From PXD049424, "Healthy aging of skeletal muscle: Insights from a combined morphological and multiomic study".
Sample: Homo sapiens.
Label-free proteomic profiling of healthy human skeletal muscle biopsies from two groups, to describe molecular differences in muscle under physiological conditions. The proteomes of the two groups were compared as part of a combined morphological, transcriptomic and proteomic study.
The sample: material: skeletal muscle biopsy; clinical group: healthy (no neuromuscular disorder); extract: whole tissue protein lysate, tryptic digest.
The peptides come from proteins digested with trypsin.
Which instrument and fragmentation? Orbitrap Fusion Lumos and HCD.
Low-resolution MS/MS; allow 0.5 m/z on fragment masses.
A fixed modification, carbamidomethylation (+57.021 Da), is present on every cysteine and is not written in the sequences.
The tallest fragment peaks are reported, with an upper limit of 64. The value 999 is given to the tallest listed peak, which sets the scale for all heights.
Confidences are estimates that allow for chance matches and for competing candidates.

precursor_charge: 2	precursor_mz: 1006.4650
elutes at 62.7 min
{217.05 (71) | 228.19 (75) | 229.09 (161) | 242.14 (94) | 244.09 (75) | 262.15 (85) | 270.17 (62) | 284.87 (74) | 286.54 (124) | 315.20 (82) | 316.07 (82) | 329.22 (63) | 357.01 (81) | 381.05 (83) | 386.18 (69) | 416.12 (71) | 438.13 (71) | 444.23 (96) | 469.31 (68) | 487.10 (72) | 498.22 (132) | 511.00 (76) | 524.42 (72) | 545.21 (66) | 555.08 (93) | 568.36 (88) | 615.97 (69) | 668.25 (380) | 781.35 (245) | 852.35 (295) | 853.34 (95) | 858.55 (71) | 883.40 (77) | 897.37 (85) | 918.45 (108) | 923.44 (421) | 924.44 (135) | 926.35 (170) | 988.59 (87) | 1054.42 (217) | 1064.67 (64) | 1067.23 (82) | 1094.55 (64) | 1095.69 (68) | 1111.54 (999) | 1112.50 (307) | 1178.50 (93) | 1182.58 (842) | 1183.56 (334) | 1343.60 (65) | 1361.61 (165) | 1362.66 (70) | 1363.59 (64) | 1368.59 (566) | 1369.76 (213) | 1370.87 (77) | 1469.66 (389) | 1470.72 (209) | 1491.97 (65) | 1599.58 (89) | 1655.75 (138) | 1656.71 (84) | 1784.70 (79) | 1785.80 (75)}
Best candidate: GAVEGETWAGMAALGSGYER, 0.99
Mods: none
Molecular formula: C86H130N24O30S
Theoretical neutral mass: 2010.9105 Da
Share of listed intensity explained: 66%
Measured neutral mass: 2010.915 Da
Order not fixed by the main ion series: G1-V3, G5-E6, G15-R20
Fragment assignments:
1111.54,y11
1182.58,y12
1368.59,y13
923.44,y9
1469.66,y14
668.25,y6
1183.56,y12 iso1
1112.50,y11 iso1
852.35,y8
781.35,y7
1054.42,y10
1369.76,y13 iso1
1470.72,y14 iso1
1655.75,y16
924.44,y9 iso1
853.34,y8 iso1
1656.71,y16 iso1
357.01,b4
1784.70,y17
883.40,b9-H2O
228.19,b3
1785.80,y17 iso1
386.18,a5
1094.55,y11-NH3
329.22,a4